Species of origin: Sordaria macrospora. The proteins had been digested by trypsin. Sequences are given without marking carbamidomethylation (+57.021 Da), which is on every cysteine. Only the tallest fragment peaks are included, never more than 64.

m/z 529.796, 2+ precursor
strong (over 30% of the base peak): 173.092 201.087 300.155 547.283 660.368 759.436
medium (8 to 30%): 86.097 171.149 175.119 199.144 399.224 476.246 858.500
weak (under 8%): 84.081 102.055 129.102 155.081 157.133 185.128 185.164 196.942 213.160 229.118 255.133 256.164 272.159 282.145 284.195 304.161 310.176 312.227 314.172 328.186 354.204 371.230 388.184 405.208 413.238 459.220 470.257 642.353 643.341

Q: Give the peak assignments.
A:
y1 +R	175.119
y2 +E	304.161
y3 +T	405.208
y4 +A	476.246
y5 +A	547.283
y6 +I	660.368
y7 +V	759.436
y8 +V	858.500
b2 +AE	201.087
b3 +V	300.155
b4 +V	399.224
y3-NH3	388.184
y4-NH3	459.220
y6-H2O	642.353
y6-NH3	643.341
b3-H2O	282.145
a2	173.092
a3	272.159
a4	371.230
internal IA-CO	157.133
internal VV-CO	171.149
internal IA	185.128
internal VI-CO	185.164
internal VV	199.144
internal VI	213.160
internal EV	229.118
internal IAA	256.164
internal VIA	284.195
internal EVV-H2O	310.176
internal VVI	312.227
internal EVV	328.186
imm L/I	86.097
imm E	102.055

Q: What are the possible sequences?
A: AEVVIAATER
P(correct): 99%

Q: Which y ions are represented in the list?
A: y1, y2, y3, y4, y5, y6, y7 and y8.